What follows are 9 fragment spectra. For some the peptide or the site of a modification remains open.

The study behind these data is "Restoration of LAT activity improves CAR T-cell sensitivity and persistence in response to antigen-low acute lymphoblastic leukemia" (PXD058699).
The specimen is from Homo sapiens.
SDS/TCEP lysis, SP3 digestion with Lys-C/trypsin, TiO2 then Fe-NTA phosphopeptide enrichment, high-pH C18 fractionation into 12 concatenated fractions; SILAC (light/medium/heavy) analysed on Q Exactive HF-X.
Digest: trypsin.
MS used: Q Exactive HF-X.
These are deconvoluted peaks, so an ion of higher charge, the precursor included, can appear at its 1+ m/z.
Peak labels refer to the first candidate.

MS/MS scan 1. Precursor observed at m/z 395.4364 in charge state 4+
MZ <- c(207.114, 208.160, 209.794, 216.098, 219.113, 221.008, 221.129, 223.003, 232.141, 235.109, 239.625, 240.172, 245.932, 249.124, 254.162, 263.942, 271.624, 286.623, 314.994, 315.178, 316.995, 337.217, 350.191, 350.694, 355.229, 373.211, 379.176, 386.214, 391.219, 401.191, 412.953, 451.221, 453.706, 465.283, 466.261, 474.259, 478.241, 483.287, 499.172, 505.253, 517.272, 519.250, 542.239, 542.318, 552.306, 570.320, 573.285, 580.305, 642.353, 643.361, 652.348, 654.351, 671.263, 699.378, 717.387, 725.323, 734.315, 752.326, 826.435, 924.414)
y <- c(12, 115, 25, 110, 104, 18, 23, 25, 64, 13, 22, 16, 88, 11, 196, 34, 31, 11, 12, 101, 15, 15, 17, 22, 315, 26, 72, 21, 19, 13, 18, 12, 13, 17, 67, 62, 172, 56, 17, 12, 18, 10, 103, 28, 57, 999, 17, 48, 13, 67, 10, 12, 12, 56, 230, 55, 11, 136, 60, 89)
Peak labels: nothing assigned
Candidate: unknown
Precursor neutral mass: 1577.716 Da

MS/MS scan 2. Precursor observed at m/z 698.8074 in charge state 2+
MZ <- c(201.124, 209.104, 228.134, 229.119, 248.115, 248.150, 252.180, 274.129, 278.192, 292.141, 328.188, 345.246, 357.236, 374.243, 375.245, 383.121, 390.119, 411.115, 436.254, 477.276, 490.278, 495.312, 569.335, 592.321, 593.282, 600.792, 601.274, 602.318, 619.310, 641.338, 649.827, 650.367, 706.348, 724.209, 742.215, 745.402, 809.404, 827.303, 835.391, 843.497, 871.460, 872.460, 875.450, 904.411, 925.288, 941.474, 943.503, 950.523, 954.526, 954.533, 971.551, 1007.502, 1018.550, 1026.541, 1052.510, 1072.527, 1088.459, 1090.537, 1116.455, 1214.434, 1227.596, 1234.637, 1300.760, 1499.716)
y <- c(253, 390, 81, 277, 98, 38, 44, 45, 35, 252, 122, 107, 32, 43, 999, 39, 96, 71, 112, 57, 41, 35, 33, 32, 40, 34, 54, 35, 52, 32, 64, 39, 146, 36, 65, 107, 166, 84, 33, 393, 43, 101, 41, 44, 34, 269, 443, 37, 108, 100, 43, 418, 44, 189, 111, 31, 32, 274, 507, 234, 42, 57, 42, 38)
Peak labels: nothing assigned
Candidate: not identified
Precursor neutral mass: 1395.600 Da

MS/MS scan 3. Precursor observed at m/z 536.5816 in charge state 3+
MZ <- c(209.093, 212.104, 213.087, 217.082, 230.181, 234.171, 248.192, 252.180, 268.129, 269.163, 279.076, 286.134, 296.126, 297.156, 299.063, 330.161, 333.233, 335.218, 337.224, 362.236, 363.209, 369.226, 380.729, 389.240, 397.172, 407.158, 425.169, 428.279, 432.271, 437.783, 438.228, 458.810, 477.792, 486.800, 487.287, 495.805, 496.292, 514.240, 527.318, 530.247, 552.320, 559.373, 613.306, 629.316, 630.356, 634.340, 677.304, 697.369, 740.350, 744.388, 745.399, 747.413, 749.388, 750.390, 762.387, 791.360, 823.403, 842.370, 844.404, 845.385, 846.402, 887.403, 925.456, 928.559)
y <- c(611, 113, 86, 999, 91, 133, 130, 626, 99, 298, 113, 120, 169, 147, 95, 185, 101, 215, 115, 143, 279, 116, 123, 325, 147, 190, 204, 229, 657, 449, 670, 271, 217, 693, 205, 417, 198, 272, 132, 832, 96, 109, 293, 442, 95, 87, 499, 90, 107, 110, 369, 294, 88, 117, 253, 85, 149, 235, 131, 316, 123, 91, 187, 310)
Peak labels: nothing assigned
Candidate: none found
Precursor neutral mass: 1606.723 Da

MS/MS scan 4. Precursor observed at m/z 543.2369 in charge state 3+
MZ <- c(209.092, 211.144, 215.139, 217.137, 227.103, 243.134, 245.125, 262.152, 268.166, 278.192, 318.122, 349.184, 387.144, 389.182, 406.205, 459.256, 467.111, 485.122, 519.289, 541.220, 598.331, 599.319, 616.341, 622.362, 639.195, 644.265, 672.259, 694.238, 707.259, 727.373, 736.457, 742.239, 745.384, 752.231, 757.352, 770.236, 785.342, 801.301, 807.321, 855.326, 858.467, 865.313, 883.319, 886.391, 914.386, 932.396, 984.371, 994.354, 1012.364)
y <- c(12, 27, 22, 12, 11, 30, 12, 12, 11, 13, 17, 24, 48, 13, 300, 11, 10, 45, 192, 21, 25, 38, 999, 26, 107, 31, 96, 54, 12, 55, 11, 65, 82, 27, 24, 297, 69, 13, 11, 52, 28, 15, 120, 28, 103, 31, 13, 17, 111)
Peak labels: nothing assigned
Candidate: no confident match
Precursor neutral mass: 1626.689 Da

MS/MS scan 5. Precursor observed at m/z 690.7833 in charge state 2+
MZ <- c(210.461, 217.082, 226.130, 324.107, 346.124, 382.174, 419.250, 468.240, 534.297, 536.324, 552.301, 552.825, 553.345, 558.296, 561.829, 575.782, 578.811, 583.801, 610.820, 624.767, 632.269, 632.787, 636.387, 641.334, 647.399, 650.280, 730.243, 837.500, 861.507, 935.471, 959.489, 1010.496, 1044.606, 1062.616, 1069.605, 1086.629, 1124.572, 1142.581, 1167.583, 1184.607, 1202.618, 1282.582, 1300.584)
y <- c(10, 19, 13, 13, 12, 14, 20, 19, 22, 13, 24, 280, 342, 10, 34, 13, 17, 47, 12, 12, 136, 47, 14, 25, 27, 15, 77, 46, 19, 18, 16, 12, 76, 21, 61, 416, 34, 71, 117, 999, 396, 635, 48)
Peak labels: nothing assigned
Candidate: unassigned
Precursor neutral mass: 1379.552 Da

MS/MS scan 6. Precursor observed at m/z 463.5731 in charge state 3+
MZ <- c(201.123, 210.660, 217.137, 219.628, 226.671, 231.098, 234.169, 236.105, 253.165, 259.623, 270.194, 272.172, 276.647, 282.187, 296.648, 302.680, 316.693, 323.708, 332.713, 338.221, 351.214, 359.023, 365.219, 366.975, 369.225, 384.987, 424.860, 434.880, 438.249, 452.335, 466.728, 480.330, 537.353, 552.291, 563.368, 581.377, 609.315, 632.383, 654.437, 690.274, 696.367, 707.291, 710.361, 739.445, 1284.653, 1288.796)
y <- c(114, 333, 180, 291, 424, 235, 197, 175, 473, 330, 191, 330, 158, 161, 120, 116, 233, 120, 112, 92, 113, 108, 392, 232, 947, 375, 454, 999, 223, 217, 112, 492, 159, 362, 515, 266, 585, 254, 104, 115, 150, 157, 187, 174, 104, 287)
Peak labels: nothing assigned
Candidate: not identified
Precursor neutral mass: 1387.697 Da

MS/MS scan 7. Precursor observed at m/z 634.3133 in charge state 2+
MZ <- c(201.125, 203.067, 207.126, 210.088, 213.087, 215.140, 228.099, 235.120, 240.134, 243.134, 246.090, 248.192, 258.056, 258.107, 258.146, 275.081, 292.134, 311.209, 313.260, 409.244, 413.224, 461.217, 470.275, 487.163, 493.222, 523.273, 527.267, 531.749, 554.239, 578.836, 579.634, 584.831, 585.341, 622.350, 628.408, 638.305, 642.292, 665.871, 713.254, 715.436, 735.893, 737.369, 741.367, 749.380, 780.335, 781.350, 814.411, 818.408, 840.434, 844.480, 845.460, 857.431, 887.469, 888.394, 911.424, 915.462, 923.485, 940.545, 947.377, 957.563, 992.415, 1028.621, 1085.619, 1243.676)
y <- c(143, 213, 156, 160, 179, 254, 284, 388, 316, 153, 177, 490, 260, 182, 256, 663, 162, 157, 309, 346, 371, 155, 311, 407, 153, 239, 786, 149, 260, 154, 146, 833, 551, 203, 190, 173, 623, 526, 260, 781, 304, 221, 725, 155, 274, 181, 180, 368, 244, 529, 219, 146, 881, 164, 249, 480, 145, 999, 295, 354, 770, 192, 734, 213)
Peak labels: nothing assigned
Candidate: unidentified
Precursor neutral mass: 1266.612 Da

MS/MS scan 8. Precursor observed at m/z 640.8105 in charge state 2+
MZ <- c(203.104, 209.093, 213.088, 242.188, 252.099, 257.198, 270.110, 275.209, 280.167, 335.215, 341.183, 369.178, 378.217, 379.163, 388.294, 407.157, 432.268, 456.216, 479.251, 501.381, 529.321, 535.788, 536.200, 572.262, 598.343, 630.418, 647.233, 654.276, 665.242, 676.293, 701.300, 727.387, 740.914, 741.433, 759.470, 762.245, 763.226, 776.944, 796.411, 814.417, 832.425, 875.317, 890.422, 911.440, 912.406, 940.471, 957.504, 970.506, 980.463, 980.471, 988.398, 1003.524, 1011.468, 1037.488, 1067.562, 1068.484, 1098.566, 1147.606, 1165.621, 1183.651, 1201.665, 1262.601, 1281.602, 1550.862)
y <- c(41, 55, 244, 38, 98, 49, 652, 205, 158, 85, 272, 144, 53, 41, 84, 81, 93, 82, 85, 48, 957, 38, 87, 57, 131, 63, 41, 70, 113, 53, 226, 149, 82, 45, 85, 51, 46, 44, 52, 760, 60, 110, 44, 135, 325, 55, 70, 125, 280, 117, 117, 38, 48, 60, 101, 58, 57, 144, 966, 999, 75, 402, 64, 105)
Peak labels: nothing assigned
Candidate: unidentified
Precursor neutral mass: 1279.606 Da

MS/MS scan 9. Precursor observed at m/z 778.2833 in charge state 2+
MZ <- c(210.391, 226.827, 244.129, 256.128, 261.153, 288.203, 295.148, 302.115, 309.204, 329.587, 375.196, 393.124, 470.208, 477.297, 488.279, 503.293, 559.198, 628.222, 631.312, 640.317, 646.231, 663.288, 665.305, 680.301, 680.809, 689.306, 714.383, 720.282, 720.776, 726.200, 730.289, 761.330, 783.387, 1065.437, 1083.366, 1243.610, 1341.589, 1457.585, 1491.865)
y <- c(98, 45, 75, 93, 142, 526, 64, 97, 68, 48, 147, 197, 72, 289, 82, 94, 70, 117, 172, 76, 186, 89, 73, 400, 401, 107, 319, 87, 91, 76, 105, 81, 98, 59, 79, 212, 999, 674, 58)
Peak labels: nothing assigned
Candidate: not identified
Precursor neutral mass: 1554.552 Da